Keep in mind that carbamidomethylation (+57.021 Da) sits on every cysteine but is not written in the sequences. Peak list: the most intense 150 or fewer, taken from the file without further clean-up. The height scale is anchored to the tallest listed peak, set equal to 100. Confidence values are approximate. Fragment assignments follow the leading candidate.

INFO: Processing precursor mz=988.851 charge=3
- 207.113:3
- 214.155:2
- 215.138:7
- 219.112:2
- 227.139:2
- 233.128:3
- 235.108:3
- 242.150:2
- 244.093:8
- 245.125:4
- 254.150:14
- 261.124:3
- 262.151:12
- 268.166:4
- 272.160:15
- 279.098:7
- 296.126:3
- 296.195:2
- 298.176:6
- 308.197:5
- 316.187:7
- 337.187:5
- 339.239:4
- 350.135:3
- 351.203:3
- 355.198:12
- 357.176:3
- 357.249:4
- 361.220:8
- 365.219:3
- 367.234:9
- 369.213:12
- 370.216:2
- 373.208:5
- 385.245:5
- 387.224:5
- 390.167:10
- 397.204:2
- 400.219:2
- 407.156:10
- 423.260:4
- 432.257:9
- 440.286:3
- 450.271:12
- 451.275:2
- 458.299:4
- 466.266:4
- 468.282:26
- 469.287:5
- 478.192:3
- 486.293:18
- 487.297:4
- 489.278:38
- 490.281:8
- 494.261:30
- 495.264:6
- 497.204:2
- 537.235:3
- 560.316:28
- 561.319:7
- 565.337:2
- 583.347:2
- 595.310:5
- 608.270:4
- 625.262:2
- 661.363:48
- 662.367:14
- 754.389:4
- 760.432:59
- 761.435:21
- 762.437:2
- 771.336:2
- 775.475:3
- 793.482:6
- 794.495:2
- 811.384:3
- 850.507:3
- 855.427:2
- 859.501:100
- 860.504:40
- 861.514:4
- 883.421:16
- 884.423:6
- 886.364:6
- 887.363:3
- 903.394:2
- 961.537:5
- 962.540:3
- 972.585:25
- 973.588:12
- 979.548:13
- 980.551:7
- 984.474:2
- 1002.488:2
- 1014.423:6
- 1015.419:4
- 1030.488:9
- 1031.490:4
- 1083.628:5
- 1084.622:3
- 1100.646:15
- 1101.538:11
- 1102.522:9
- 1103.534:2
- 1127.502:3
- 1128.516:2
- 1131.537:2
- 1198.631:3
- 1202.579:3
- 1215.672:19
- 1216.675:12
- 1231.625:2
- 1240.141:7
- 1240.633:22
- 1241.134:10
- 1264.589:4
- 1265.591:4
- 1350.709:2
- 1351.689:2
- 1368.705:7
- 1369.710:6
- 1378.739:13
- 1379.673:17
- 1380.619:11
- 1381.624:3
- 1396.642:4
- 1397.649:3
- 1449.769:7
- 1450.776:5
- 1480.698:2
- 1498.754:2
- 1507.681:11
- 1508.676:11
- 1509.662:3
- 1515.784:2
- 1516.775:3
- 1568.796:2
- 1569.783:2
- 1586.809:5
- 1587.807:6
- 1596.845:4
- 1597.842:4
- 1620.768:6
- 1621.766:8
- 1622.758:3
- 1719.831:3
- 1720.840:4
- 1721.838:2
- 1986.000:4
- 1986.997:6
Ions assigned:
- internal AY-CO, 207.113
- internal QI-CO, 214.155
- internal TI, 215.138
- internal FA, 219.112
- internal PY-CO, 233.128
- internal AY, 235.108
- internal QI, 242.150
- internal DQ, 244.093
- y2-NH3, 245.125
- b3-H2O, 254.150
- internal PY, 261.124
- y2, 262.151
- internal PLG, 268.166
- b3, 272.160
- internal YD, 279.098
- internal TIT-H2O, 298.176
- internal PPL, 308.197
- internal TIT, 316.187
- internal AYD, 350.135
- internal DQI, 357.176
- a4, 357.249
- y3, 361.220
- internal PPLG, 365.219
- b4-H2O, 367.234
- b4, 385.245
- internal ATIT, 387.224
- internal EPY, 390.167
- internal YDQ, 407.156
- y4, 432.257
- internal QIVV, 440.286
- a5, 458.299
- b5-H2O, 468.282
- b5-H2O iso1, 469.287
- internal AYDQ, 478.192
- b5, 486.293
- b5 iso1, 487.297
- y5, 489.278
- y5 iso1, 490.281
- internal PPLGE, 494.261
- internal PPLGE iso1, 495.264
- internal FAYD, 497.204
- internal PYEF, 537.235
- y6, 560.316
- y6 iso1, 561.319
- b6-H2O, 565.337
- b6, 583.347
- internal PYEFA, 608.270
- y7, 661.363
- y7 iso1, 662.367
- y8, 760.432
- y8 iso1, 761.435
- y8 iso2, 762.437
- internal PYEFAY, 771.336
- b8-H2O, 775.475
- b8, 793.482
- b9, 850.507
- y9, 859.501
- y9 iso1, 860.504
- y9 iso2, 861.514
- b10-H2O, 961.537
- b10-H2O iso1, 962.540
- y10, 972.585
- y10 iso1, 973.588
- b10, 979.548
- b10 iso1, 980.551
- y11, 1100.646
- y12, 1215.672
- y12 iso1, 1216.675
- y23-NH3(2+), 1231.625
- y23(2+), 1240.141
- b13, 1368.705
- b13 iso1, 1369.710
- y13, 1378.739
- y14, 1449.769
- y14 iso1, 1450.776
- b14, 1515.784
- b14 iso1, 1516.775
- b15-H2O, 1568.796
- b15, 1586.809
- b15 iso1, 1587.807
- y15, 1596.845
- y15 iso1, 1597.842
- y18, 1986.000
- y18 iso1, 1986.997
Peptide candidates:
1. VATITPPLGEPYEFAYDQIVVTAGAVSR (99%)
Formula: C136H210N32O42
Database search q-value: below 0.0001
Neutral mass: 2963.531 Da
Stretches of unproven order: V1-T3, P7-L8, P11-E13, S27-R28

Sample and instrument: Derived from Microbacterium sp. Experimental condition: strain: HG3. Protease used: trypsin. Measurements were performed with Q Exactive HF as the instrument.